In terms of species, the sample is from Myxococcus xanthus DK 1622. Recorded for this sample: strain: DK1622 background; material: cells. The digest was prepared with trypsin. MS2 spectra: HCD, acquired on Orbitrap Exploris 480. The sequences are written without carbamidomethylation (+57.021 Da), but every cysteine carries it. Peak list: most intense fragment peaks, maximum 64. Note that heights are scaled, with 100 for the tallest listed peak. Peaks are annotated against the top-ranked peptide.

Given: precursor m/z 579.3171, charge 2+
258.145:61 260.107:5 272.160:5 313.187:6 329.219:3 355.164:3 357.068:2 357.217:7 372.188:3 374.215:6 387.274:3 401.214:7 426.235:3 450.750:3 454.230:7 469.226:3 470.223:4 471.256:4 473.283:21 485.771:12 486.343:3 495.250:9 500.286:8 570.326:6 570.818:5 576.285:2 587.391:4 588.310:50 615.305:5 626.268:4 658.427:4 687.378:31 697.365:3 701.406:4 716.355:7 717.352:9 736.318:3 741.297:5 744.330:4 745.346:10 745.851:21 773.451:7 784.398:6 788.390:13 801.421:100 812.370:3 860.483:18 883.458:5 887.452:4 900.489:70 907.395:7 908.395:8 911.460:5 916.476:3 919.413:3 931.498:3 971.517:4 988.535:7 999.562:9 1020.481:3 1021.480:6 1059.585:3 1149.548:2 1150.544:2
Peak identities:
y3: 374.215
y4: 473.283
y5: 588.310
y6: 687.378
y7: 801.421
y7^2+: 401.214
y8: 900.489
y8^2+: 450.750
y9: 999.562
y9^2+: 500.286
b3: 258.145
b4: 357.217
b5: 471.256
b6: 570.326
y7-17: 784.398
y8-17: 883.458
b5-17: 454.230
a4: 329.219
internal VVN: 313.187
Shortlist:
  SAVVNVDVQAR: secure, 99%
Mods: none | Molecular formula: C48H84N16O17 | Calculated monoisotopic mass: 1156.6200 Da | Explained intensity: 63% | Backbone bonds with an ion: 7 of 10 | Measured neutral mass: 1156.620 Da